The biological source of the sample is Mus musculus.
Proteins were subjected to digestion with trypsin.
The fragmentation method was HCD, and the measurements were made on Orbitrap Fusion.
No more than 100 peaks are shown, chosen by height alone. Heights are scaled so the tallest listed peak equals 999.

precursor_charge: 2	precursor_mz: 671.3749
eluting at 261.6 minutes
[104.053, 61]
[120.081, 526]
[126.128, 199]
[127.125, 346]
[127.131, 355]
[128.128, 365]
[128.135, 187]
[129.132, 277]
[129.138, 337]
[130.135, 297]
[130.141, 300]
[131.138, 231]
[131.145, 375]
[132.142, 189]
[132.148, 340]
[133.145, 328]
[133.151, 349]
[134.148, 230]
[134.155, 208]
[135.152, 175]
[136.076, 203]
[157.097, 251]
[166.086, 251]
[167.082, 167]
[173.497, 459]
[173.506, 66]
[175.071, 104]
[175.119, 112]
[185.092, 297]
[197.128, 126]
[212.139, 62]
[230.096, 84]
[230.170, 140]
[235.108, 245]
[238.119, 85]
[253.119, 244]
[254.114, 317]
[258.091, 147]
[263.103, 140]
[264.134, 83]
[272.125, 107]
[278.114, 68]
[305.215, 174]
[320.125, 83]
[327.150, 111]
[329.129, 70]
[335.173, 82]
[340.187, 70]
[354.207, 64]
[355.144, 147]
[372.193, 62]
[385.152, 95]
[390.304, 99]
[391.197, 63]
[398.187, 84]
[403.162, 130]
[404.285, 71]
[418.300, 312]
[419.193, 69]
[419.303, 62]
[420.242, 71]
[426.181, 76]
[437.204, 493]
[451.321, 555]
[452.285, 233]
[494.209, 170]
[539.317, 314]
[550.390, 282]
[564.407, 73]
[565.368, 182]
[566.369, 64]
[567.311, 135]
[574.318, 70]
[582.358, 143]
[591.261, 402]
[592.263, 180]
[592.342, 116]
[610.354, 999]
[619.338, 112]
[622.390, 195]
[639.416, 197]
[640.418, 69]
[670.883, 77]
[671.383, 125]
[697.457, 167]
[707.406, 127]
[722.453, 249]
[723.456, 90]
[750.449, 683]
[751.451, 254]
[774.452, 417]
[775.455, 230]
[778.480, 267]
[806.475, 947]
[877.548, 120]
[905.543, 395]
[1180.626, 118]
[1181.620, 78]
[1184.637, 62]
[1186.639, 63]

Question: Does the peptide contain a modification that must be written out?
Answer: Yes, the peptide bears a TMTpro tag on the N-terminus.

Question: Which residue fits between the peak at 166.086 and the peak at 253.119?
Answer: Observed 87.033, residue mass 87.032, matched to serine (S).

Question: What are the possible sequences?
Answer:
  [TMTpro]-FSAPVVPSSF: 0.99

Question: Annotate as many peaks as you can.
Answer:
166.086,y1
253.119,y2
437.204,y4
452.285,b1
539.317,b2
610.354,b3
707.406,b4
806.475,b5
905.543,b6
235.108,y2-H2O
419.193,y4-H2O
592.342,b3-H2O
582.358,a3
778.480,a5
877.548,a6
254.114,PSS-H2O internal
272.125,PSS internal
567.311,PVVPSS internal
120.081,Imm-F
305.215,whole tag
126.128,tag reporter
127.125,tag reporter
127.131,tag reporter
128.128,tag reporter
128.135,tag reporter
129.132,tag reporter
129.138,tag reporter
130.135,tag reporter
130.141,tag reporter
131.138,tag reporter
131.145,tag reporter
132.142,tag reporter
132.148,tag reporter
133.145,tag reporter
133.151,tag reporter
134.148,tag reporter
134.155,tag reporter
135.152,tag reporter

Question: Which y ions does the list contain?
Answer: y1, y2 and y4.